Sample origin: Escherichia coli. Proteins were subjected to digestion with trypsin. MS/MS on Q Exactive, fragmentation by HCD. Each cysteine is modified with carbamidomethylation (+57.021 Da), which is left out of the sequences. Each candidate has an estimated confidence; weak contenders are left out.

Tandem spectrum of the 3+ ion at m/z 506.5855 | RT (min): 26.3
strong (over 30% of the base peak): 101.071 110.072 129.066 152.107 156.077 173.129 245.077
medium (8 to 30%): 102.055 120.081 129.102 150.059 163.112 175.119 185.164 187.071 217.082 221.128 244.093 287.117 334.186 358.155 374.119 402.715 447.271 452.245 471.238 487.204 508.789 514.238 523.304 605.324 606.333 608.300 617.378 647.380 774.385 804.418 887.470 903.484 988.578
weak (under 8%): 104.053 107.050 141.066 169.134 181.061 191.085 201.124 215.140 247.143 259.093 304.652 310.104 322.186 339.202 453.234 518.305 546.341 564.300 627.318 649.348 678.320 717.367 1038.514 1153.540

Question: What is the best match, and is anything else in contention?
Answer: GADEELVK(+68.03)HIAMH
Assignment confidence: 90%
Close rivals: none

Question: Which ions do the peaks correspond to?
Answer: 101.07 (a2), 102.06 (Imm-E), 104.05 (Imm-M), 110.07 (Imm-H), 129.07 (b2), 156.08 (y1), 187.07 (int AD), 217.08 (int DE-CO), 244.09 (b3), 245.08 (int DE), 259.09 (int EE), 287.12 (y2), 304.65 (y5++), 322.19 (int HIA), 334.19 (int K(+68.03)H), 358.16 (y3), 374.12 (int DEE), 402.72 (y6++), 447.27 (int K(+68.03)HI), 452.25 (y7++), 471.24 (y4), 487.20 (int DEEL), 508.79 (y8++), 518.31 (int K(+68.03)HIA), 546.34 (int LVK(+68.03)H), 564.30 (y9-H2O++), 608.30 (y5), 804.42 (y6), 903.48 (y7)

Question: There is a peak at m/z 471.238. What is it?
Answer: What appears at m/z 471.238 is y4, namely the last 4 residues (IAMH), charge 1+.